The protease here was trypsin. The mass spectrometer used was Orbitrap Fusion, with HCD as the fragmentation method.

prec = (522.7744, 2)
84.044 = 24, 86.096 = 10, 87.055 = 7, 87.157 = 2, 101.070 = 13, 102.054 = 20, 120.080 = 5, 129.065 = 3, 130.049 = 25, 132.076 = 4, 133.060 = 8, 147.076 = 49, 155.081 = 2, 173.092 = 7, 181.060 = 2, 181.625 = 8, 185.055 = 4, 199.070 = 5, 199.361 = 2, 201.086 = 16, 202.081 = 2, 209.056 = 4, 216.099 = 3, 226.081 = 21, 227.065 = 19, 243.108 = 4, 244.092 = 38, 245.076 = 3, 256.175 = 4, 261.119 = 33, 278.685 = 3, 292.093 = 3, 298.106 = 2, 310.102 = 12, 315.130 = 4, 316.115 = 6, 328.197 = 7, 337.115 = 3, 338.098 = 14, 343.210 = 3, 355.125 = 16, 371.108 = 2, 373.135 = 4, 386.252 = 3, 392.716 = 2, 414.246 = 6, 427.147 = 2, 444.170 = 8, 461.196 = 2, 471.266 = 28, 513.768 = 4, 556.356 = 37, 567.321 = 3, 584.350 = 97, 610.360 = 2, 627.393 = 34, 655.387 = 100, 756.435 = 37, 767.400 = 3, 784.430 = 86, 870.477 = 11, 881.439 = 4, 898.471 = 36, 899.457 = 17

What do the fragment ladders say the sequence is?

In neutral form, the 2+ precursor at m/z 522.7744 has a mass of 1043.534 Da.

y ladder, read from the C-terminal end, beginning with water plus a proton (19.018):
y1 147.076: +128.058 = Q
y2 261.119: +114.043 = N
y4 461.196: +200.077 = tentatively A + E, or C + P, order unknown
What remains between the final y ion and the whole peptide (MH+)? 583.35 = residues left unassigned

Take a proton (1.007) as the start and read the b series from the N-terminus:
b2 256.175: +255.168 = tentatively R + V, order unknown
b3 343.210: +87.035 = S
b4 414.246: +71.036 = A
b5 471.266: +57.020 = G
b6 584.350: +113.084 = L/I
b7 655.387: +71.037 = A
b8 784.430: +129.043 = E
b9 898.471: +114.041 = N
(MH+ - H2O) less the final b ion: 128.06 = Q

Reading, N- to C-terminus: <gap 255.168>SAGLAENQ (unresolved stretches are given as masses). Each L may be isoleucine.

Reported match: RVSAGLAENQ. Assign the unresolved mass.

RV weighs 255.170, for the gap of 255.168.
Peptide mass: 1043.536 Da (calculated).

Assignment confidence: 99%
Ion assignments:
m/z 655.387: b7
m/z 584.350: b6
m/z 784.430: b8
m/z 147.076: y1
m/z 244.092: y2-NH3
m/z 756.435: a8
m/z 556.356: a6
m/z 898.471: b9
m/z 627.393: a7
m/z 261.119: y2
m/z 471.266: b5
m/z 130.049: y1-NH3
m/z 84.044: immonium E-H2O
m/z 102.054: immonium E
m/z 201.086: internal AE
m/z 101.070: immonium Q
m/z 870.477: a9
m/z 86.096: immonium L/I
m/z 444.170: y4-NH3
m/z 328.197: b7^2
m/z 87.055: immonium N
m/z 173.092: internal AE-CO
m/z 414.246: b4
m/z 256.175: b2
m/z 513.768: parent-H2O^2
m/z 243.108: y2-H2O
m/z 315.130: internal AEN
m/z 881.439: b9-NH3
m/z 373.135: y3-NH3
m/z 567.321: b6-NH3
m/z 343.210: b3
m/z 129.065: y1-H2O
m/z 386.252: a4
m/z 216.099: internal SAG
m/z 767.400: b8-NH3
m/z 392.716: b8^2
m/z 461.196: y4